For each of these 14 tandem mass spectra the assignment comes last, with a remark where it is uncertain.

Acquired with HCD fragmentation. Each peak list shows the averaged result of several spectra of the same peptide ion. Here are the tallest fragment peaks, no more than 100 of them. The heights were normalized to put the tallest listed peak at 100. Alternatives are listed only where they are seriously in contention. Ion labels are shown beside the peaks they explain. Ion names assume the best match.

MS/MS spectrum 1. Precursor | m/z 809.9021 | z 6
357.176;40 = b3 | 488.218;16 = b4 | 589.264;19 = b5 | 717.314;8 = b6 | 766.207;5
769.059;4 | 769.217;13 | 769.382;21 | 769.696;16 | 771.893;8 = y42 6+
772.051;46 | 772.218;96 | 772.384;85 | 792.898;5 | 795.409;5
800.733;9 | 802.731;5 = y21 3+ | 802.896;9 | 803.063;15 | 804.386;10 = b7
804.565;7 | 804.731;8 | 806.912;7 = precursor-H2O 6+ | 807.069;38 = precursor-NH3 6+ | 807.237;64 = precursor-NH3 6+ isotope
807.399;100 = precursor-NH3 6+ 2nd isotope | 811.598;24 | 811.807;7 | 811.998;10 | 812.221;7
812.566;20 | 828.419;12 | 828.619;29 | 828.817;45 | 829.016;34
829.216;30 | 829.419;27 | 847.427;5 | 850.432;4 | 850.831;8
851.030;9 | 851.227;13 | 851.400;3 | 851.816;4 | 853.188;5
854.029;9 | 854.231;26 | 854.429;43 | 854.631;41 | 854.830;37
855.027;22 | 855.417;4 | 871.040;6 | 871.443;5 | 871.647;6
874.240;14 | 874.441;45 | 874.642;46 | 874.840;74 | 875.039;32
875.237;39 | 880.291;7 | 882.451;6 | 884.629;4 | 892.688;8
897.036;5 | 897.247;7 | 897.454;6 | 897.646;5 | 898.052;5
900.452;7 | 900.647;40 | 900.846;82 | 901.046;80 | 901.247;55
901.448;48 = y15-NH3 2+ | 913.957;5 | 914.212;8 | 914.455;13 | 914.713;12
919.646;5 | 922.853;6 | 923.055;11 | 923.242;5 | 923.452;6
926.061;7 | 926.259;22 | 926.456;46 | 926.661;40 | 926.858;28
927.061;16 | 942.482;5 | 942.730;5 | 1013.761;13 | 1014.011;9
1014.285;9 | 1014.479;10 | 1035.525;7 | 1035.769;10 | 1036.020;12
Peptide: DIQMTQSPSTLSASVGDRVTITC[Carbamidomethyl]SASSRVGYMHWYQQKPGKAPK (low)

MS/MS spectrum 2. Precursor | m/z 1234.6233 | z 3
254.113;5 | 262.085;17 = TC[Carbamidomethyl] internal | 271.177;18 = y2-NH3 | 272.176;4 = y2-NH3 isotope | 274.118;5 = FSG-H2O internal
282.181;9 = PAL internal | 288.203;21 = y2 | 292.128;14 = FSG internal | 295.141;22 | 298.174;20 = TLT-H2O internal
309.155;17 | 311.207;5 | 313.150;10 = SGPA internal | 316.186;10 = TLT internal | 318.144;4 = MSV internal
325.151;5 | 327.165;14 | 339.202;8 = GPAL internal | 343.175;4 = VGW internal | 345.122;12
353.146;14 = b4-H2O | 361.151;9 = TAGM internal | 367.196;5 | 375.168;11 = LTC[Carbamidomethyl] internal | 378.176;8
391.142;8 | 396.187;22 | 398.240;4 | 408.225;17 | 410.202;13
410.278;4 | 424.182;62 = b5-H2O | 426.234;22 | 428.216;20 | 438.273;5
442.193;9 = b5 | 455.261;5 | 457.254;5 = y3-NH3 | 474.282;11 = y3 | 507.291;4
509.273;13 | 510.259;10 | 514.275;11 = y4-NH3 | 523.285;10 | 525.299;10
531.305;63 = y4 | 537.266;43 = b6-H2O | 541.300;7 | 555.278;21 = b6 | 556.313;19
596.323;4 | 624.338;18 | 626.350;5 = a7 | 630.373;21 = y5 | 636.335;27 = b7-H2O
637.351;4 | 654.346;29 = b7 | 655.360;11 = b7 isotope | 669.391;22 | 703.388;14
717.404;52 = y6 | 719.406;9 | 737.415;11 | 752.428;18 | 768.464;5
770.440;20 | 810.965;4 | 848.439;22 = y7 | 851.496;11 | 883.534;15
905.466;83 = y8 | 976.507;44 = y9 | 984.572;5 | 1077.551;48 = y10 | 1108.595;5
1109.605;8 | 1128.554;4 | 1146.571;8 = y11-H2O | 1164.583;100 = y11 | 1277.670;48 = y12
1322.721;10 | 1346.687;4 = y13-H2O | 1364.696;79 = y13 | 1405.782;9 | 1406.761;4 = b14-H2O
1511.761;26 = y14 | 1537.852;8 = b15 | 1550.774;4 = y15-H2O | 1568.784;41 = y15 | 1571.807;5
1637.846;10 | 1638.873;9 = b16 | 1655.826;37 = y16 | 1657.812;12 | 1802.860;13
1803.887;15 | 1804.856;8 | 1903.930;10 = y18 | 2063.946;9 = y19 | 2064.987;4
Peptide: ESGPALVKPTQ[Deamidated]TLTLTC[Carbamidomethyl]TFSGFSLSTAGMSVGWIR (very high)

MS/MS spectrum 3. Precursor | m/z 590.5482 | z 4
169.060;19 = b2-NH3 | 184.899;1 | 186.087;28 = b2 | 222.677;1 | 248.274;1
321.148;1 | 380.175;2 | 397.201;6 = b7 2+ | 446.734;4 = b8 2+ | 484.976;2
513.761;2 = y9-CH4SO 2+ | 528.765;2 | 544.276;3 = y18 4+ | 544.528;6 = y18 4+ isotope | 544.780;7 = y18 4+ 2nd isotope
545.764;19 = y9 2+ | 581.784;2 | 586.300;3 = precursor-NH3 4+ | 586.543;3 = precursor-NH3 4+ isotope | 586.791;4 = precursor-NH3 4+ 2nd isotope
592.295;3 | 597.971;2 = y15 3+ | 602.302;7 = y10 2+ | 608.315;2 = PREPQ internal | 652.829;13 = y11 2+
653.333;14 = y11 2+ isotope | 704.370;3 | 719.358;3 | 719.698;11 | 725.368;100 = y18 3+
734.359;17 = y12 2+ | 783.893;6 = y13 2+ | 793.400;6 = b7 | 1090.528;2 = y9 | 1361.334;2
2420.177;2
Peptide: GQPREPQVYTLPPSREEM[Oxidation]TK (high)

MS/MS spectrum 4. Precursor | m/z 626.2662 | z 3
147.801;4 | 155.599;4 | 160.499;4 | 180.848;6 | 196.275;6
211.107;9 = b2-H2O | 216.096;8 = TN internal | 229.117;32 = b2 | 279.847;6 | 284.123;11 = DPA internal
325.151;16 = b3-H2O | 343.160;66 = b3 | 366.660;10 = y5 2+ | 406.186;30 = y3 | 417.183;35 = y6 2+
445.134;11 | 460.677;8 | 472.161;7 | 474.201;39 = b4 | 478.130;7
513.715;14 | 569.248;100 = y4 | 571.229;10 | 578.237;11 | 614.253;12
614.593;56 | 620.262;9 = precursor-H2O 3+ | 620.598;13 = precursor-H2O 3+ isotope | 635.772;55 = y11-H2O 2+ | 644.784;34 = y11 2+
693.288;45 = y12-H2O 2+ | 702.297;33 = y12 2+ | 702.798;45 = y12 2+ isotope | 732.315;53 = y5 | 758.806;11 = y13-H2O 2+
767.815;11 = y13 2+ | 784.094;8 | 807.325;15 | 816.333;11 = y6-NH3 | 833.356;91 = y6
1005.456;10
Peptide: V[Formyl]TNMDPADTATYYC[Carbamidomethyl]AR (very high)

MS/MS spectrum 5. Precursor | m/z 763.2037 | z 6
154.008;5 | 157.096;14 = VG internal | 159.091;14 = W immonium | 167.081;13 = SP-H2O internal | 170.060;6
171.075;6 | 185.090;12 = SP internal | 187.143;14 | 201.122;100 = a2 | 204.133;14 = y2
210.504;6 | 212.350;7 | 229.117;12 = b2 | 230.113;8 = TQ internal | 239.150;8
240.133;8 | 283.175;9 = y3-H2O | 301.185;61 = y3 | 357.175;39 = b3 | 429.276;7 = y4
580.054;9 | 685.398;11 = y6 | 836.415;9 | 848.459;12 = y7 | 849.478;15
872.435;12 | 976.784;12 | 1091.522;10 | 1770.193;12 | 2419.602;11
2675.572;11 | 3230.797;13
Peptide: DIQMTQSPSTLSASVGDRVTITC[Carbamidomethyl]SASSRVGYM[Oxidation]HWYQQKPGK (very low) / DIQMTQSPSTLSASVGDRVTITC[Carbamidomethyl]SASSRVGYMHW[Oxidation]YQQKPGK (very low) / DIQM[Oxidation]TQSPSTLSASVGDRVTITC[Carbamidomethyl]SASSRVGYMHWYQQKPGK (very low) / DIQMTQSPSTLSASVGDRVTITC[Carbamidomethyl]SASSRVGYMH[Oxidation]WYQQKPGK (very low)

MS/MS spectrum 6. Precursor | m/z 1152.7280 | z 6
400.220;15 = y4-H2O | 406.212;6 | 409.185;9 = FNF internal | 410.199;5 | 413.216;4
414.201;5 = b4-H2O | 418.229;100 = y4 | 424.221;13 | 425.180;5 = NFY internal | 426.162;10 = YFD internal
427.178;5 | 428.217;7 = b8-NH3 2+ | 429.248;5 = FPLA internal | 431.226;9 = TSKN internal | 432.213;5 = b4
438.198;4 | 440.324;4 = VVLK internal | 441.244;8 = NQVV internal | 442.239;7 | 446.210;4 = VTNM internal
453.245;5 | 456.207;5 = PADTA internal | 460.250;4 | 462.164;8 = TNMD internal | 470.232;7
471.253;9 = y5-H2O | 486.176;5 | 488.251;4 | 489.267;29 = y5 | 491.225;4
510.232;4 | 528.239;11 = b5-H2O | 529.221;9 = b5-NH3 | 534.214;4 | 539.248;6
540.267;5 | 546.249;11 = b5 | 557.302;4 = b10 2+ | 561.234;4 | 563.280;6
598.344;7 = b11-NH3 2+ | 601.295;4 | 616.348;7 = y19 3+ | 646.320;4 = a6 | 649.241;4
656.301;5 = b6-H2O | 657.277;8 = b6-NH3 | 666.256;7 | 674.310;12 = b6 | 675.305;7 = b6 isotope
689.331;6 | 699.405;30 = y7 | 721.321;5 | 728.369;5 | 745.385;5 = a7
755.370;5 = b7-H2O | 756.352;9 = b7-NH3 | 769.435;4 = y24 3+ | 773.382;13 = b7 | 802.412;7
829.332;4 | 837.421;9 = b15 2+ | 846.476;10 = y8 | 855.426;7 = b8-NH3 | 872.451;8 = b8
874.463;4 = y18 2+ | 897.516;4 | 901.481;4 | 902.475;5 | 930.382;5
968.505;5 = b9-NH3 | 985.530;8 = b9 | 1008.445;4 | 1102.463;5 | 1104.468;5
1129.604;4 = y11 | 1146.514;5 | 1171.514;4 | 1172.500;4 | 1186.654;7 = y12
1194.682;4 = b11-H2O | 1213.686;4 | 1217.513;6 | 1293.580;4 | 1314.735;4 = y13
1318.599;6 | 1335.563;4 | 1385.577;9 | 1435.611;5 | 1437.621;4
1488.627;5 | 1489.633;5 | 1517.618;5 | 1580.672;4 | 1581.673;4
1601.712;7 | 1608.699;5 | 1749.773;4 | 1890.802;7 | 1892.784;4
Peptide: DTSKNQVVLKVTNMDPADTATYYC[Carbamidomethyl]ARDMIFNFYFDVWGQGTTVTVSSASTKGPSVFPLAPSSK (high)

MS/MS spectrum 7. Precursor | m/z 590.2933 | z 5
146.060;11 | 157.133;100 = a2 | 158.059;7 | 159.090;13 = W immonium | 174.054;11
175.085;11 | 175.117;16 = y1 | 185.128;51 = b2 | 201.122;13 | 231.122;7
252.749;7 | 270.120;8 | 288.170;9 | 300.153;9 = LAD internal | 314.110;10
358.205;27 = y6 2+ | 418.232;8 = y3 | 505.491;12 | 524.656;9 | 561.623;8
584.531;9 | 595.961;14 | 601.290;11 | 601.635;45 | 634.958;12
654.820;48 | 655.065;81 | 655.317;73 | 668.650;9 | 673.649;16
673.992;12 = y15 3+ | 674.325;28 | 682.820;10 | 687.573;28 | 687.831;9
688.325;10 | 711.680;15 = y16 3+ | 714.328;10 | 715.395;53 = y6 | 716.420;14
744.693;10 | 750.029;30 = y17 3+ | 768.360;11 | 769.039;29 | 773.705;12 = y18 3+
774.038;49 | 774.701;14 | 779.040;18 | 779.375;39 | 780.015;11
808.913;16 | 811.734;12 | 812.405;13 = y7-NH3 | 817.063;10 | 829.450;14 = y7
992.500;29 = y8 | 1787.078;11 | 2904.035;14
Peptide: ALEW[Oxidation]LADIWW[Oxidation]DDK[Oxidation]KHYNPSLKDR (very low) / ALEWLADIW[Oxidation]W[Oxidation]DDK[Oxidation]KHYNPSLKDR (very low) / ALEW[Oxidation]LADIW[Oxidation]WDDK[Oxidation]KHYNPSLKDR (very low) / ALEW[Oxidation]LADIWWDDK[Oxidation]KH[Oxidation]YNPSLKDR (very low)

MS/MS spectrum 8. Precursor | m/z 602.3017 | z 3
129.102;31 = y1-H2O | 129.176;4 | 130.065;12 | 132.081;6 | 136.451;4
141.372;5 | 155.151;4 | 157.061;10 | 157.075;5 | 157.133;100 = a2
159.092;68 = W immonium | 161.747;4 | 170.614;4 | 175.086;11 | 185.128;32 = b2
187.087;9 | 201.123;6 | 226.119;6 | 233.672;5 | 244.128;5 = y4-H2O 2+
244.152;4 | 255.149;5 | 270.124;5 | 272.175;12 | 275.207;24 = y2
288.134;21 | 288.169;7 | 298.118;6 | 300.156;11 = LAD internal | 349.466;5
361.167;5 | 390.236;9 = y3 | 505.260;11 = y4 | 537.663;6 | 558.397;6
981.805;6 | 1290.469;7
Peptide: ALEWLADIWW[Oxidation]DDKK (very low) / ALEW[Oxidation]LADIWWDDKK (very low) / ALEWLADIW[Oxidation]WDDKK (very low)

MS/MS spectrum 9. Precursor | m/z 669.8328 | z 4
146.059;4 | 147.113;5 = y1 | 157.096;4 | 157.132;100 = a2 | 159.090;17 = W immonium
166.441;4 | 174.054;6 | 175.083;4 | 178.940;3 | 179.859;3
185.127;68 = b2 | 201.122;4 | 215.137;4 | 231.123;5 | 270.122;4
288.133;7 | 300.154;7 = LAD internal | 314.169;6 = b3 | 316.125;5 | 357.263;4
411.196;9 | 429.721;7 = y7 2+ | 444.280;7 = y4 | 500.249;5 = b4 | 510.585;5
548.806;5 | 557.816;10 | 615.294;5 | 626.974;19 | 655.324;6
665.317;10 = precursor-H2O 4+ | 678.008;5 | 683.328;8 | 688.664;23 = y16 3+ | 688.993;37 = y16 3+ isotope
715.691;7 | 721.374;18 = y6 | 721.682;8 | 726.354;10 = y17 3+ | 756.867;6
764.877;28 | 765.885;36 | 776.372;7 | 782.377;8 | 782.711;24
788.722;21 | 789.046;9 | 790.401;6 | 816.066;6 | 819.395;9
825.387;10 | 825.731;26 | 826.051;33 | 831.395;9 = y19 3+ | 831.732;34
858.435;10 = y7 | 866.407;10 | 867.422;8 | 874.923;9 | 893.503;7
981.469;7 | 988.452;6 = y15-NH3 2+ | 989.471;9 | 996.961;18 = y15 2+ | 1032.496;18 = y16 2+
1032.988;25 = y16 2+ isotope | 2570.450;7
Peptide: ALEWLADIW[Oxidation]W[Oxidation]DDK[Oxidation]KHYNPSLK (high)

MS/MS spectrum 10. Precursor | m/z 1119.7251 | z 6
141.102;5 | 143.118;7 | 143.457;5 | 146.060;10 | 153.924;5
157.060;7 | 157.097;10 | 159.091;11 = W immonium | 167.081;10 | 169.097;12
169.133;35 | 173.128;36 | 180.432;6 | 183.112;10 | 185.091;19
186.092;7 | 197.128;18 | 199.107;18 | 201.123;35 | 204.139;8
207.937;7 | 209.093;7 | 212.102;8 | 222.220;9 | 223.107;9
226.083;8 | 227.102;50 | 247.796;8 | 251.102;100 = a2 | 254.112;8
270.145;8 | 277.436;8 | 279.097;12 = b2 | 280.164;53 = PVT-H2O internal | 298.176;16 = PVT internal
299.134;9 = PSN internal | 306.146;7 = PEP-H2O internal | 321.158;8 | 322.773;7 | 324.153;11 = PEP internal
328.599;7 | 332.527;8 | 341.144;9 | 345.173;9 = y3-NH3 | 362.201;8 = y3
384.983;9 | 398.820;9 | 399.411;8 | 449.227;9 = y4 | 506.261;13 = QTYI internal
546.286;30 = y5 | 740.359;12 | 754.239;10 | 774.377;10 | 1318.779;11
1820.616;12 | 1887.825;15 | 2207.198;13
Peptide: DYFPEPVTVSWNSGALTSGVHTFPAVLQSSGLYSLSSVVTVPSSSLGTQTYIC[Carbamidomethyl]NVNHKPSNTK (low)

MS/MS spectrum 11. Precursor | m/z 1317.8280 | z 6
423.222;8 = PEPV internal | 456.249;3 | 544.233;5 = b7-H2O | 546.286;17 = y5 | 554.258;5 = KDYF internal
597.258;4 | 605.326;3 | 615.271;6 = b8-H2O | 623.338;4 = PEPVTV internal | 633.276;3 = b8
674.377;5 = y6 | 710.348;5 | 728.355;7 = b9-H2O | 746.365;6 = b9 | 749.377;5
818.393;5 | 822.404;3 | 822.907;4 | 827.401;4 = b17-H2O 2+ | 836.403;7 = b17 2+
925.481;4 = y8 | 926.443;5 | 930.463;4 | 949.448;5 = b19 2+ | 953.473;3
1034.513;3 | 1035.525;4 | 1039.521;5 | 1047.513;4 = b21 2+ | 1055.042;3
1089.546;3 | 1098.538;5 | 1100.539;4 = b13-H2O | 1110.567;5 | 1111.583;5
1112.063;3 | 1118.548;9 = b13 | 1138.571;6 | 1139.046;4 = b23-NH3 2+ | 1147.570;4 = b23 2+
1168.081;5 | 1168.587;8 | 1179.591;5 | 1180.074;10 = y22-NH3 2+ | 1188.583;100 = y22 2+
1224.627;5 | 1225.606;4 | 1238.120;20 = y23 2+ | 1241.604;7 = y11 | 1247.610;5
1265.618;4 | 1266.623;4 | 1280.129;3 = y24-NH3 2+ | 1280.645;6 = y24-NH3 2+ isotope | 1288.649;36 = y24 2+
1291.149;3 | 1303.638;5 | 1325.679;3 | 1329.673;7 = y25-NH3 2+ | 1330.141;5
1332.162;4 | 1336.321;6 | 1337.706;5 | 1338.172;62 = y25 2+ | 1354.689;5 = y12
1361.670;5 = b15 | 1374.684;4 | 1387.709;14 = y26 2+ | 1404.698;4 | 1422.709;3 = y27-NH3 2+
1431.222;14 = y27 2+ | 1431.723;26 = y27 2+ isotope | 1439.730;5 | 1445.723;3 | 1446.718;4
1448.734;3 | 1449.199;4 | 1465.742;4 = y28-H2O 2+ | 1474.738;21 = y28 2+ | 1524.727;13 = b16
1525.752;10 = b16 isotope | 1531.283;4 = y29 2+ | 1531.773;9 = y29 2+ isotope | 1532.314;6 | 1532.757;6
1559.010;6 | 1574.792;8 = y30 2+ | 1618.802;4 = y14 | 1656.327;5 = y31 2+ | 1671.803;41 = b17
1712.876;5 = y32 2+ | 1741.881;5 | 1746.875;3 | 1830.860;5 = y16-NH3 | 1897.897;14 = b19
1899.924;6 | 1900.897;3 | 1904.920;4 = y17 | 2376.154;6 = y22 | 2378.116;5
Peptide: STSGGTAALGCLVKDYFPEPVTVSWNSGALTSGVHTFPAVLQSSGLYSLSSVVTVPSSSLGTQTYICNVNHKPSNTK (high)

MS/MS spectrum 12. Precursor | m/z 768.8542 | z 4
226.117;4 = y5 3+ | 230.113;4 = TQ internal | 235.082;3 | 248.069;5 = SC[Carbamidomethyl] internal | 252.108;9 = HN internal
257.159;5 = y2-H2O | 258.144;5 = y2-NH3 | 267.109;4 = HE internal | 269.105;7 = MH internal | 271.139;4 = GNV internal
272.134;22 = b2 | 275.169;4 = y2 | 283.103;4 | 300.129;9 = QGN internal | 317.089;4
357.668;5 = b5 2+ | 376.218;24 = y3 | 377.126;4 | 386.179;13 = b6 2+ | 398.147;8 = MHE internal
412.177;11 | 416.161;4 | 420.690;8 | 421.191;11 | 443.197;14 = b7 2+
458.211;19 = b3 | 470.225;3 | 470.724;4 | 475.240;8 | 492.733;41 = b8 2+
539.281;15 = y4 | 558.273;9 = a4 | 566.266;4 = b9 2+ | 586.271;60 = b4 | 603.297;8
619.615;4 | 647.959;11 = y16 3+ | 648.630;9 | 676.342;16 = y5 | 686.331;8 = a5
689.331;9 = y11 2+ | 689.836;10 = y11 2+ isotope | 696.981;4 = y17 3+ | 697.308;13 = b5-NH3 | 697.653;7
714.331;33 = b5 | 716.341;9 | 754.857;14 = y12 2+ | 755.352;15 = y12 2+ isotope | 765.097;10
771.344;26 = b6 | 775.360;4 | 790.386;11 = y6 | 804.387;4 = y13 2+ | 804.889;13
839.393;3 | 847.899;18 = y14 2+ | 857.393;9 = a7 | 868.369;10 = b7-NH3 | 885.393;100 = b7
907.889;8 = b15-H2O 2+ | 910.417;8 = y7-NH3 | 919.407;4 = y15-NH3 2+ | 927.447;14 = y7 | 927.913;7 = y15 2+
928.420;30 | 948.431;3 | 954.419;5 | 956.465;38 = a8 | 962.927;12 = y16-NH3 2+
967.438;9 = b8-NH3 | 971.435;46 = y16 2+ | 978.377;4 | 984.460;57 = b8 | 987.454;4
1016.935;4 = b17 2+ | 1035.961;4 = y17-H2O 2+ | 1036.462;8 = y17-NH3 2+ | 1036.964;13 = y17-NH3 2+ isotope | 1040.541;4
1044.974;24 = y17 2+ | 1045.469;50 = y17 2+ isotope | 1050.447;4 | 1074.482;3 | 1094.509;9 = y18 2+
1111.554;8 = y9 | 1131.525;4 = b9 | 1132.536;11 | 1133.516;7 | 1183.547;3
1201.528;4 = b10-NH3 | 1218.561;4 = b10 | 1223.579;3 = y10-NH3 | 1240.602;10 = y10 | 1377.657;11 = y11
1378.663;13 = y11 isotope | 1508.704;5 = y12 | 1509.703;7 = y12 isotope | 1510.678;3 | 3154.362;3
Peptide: S[Formyl]RWQQGNVFSC[Carbamidomethyl]SVMHEALHNHYTQK (high) / [Formyl]-SRWQQGNVFSC[Carbamidomethyl]SVMHEALHNHYTQK (very low)

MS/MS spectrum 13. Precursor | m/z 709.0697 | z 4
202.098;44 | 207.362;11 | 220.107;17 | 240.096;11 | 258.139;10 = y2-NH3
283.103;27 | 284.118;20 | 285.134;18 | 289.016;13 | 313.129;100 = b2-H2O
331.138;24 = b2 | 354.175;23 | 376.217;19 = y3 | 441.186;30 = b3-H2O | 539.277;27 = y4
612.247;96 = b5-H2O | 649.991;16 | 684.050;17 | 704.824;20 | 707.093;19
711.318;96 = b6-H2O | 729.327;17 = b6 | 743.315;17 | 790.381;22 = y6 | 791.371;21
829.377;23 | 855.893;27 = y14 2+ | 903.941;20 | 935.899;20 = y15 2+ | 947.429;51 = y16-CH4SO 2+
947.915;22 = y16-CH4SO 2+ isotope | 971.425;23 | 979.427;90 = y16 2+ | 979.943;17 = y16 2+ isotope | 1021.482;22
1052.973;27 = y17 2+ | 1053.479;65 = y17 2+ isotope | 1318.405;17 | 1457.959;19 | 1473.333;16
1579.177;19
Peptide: W[Oxidation]QQGNVFSC[Carbamidomethyl]SVM[Oxidation]HEALHNHYTQK (moderate) / W[Oxidation]QQGNVFSC[Carbamidomethyl]SVMHEALH[Oxidation]NHYTQK (very low) / W[Oxidation]QQGNVFSC[Carbamidomethyl]SVMH[Oxidation]EALHNHYTQK (very low)

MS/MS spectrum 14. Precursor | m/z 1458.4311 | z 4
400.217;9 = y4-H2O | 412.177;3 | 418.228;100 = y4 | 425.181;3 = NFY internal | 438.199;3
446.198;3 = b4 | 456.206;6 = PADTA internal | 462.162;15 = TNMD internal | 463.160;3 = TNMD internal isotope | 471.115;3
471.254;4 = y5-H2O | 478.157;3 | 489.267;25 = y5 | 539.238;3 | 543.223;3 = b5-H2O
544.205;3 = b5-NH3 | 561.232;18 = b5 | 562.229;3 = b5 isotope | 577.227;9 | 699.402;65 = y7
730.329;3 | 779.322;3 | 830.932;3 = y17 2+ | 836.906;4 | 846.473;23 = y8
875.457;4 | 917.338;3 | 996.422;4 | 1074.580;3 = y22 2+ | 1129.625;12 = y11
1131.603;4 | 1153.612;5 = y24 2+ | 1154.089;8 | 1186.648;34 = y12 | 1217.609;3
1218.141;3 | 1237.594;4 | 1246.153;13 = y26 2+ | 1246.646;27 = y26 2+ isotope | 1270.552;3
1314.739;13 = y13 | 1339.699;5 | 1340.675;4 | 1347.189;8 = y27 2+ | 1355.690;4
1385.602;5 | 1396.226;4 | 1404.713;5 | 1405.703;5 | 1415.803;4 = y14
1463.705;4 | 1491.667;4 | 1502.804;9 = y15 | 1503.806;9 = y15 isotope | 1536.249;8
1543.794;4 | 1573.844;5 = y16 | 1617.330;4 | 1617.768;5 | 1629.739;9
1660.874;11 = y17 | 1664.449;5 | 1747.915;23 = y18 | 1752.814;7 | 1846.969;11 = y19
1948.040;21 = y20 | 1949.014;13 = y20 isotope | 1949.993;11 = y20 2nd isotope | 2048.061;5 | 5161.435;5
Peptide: VTNMDPADTATYYC[Carbamidomethyl]ARDM[Oxidation]IFNFYFDVW[Oxidation]GQGTTVTVSSASTKGPSVFPLAPSSK (moderate) / VTNMDP[Oxidation]ADTATYYC[Carbamidomethyl]ARDMIFNFYFDVW[Oxidation]GQGTTVTVSSASTKGPSVFPLAPSSK (very low) / VTNMDP[Oxidation]ADTATYYC[Carbamidomethyl]ARDM[Oxidation]IFNFYFDVWGQGTTVTVSSASTKGPSVFPLAPSSK (very low)